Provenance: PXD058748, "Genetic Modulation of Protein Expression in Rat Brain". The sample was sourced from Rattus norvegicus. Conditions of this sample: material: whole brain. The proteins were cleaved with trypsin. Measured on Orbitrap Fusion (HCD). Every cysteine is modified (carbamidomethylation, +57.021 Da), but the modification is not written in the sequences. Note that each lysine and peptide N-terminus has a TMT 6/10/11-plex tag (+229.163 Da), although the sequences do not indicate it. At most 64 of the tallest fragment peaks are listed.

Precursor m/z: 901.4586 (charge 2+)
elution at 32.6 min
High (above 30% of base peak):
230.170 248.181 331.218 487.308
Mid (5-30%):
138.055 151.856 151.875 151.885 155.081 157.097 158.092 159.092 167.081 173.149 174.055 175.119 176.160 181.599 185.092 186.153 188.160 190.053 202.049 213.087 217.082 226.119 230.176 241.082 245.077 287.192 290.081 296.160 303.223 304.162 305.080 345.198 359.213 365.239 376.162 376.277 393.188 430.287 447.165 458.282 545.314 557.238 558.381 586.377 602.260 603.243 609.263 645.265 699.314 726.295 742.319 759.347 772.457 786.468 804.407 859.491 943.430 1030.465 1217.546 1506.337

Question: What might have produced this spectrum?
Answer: TVGVWSPSPPTCER
Confidence in the match: firm

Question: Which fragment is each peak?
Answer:
175.119  y1 +R
304.162  y2 +E
759.347  y6
943.430  y8 +PS
1030.465  y9 +S
331.218  b1 +T
430.287  b2 +V
487.308  b3 +G
586.377  b4 +V
772.457  b5 +W
859.491  b6 +S
158.092  y1-NH3
447.165  y3-NH3
645.265  y5-NH3
742.319  y6-NH3
303.223  a1
558.381  a4
296.160  internal PPT
159.092  imm. W
230.170  whole tag

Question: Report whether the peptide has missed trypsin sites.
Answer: None present.